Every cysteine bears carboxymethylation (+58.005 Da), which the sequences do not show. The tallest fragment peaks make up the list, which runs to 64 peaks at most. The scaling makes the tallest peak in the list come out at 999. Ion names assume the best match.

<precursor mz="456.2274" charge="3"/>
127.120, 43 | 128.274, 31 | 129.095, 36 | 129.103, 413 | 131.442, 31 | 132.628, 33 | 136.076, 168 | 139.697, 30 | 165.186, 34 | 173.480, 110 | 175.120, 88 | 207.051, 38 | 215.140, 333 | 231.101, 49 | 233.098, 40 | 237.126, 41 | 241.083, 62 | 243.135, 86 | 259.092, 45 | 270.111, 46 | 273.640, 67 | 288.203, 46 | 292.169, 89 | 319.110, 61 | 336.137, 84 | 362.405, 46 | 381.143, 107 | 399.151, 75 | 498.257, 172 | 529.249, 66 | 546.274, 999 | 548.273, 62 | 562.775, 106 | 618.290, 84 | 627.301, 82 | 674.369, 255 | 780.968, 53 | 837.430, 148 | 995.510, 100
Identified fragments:
mz,ion
175.12,y1
336.14,y2
546.27,y4
273.64,y4^2
674.37,y5
837.43,y6
995.51,y8
498.26,y8^2
562.78,y9^2
627.30,y10^2
243.14,b2
319.11,y2-NH3
529.25,y4-NH3
618.29,y10-H2O^2
215.14,a2
231.10,internal-EE-CO
241.08,internal-EE-H2O
259.09,internal-EE
292.17,internal-YK
136.08,immonium Y
Ranking:
- LEEGTYKPICR (0.99)
Modified residues: only the fixed ones
Molecular formula: C59H95N15O20S
Calculated monoisotopic mass: 1365.6599 Da
Mass error: +0.4 ppm
Intensity explained: 71%
Backbone bonds with an ion: 8 of 10
Residues whose order the peaks leave open: G4-T5, P8-I9

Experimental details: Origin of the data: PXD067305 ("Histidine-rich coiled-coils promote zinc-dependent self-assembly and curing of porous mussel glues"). The sample material stems from Mytilus edulis. The study examines a histidine-rich mussel foot protein (mefp-12) and its role in zinc-dependent assembly and curing of mussel adhesive plaques. Gel bands of mussel glue proteins were analysed by proteomics to identify proteins. Gel bands reduced with DTT, alkylated with iodoacetic acid, trypsin digested; nano-LC on Acclaim PepMap C18, 3 h 2-35% acetonitrile gradient; Orbitrap Fusion, MS1 120,000 resolution, HCD MS2 at top speed. The digestion used trypsin. What were the spectra measured on? Orbitrap Fusion.